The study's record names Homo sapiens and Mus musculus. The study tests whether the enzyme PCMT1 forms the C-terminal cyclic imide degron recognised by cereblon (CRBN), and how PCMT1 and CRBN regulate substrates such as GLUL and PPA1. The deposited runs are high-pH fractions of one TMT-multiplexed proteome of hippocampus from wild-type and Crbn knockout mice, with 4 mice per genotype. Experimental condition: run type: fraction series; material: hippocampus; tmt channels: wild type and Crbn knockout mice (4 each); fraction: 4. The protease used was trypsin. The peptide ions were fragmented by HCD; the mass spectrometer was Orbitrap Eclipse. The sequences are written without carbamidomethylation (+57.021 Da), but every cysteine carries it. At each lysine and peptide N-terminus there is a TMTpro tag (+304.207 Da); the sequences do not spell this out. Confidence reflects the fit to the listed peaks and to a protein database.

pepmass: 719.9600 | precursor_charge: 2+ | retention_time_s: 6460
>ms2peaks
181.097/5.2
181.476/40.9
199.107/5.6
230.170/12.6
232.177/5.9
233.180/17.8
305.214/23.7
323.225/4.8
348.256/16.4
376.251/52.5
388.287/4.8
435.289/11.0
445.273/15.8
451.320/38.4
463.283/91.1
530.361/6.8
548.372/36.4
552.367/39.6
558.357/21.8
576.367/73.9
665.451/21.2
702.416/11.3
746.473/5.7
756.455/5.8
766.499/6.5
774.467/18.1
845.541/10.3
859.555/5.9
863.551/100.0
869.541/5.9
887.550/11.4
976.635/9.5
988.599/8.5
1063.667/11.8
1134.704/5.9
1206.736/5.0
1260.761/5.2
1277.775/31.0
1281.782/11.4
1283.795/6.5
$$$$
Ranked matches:
1. ASLPTLTK (99%)
Calculated monoisotopic mass: 1437.9052 Da; Error: +0.2 ppm; Protein match: Polyhomeotic-like protein 2 (Phc2, Q9QWH1); Position in protein: 695-702
Fragment annotation: y1 451.320, y2 552.367, y3 665.451, y4 766.499, y5 863.551, y6 976.635, y7 1063.667, b1 376.251, b2 463.283, b3 576.367, b5 774.467, b6 887.550, b7 988.599, y5-H2O 845.541, b2-H2O 445.273, b3-H2O 558.357, b5-H2O 756.455, b6-H2O 869.541, a1 348.256, a2 435.289, a3 548.372, a5 746.473, a6 859.555, internal PT-H2O 181.097, internal PT 199.107, tag ion 305.214